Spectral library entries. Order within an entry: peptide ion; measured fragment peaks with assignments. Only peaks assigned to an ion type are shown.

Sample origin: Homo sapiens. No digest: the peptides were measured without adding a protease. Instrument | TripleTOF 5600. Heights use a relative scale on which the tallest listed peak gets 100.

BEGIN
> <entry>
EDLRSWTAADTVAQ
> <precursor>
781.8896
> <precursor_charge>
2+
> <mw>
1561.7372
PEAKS
496.249 ... 40 (b(4)-H2O)
514.277 ... 40 (b(4))
717.346 ... 56 (y(13)++)
888.429 ... 42 (b(7))
959.458 ... 68 (b(8))
1030.514 ... 94 (b(9))
1145.512 ... 44 (b(10))
1228.588 ... 81 (b(11)-H2O)
1246.576 ... 100 (b(11))
1345.666 ... 65 (b(12))
1416.672 ... 66 (b(13))
END
Probability: 90%